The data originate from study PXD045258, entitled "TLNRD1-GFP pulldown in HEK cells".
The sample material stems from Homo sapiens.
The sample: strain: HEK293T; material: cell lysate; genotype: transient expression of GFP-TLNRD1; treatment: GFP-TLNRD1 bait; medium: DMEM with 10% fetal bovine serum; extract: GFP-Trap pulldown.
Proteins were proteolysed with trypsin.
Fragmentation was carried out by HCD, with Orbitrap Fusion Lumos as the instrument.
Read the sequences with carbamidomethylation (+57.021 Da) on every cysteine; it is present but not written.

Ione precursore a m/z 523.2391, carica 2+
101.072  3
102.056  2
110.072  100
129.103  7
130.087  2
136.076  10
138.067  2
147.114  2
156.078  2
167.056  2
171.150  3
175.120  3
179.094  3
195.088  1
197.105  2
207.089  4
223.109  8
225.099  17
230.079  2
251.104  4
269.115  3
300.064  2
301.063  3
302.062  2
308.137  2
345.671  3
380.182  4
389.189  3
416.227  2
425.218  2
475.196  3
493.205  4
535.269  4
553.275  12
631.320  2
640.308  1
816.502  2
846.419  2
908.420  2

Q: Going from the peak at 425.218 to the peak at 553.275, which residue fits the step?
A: Taking the difference yields 128.057, in agreement with glutamine (Q), residue mass 128.059.

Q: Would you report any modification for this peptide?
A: Negative.

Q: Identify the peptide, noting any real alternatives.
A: HSTVQHSYS
Estimated confidence: very strong, 99%
Other candidates: nothing close

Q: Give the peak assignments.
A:
| m/z | ion |
|---|---|
| 101.072 | imm. Q |
| 110.072 | imm. H |
| 136.076 | imm. Y |
| 197.105 | a2 |
| 207.089 | b2-H2O |
| 225.099 | b2 |
| 251.104 | y2-H2O |
| 269.115 | y2 |
| 308.137 | b3-H2O |
| 345.671 | b6 2+ |
| 380.182 | b7-H2O 2+ |
| 389.189 | b7 2+ |
| 425.218 | b4 |
| 475.196 | y4-H2O |
| 493.205 | y4 |
| 535.269 | b5-H2O |
| 553.275 | b5 |
| 908.420 | y8 |

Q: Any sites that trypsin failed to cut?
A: No, none.

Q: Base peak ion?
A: The m/z 110.072 peak is imm. H, meaning the immonium ion of histidine.

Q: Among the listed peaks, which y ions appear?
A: y2, y4 and y8.

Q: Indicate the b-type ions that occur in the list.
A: b2, b4, b5, b6 and b7.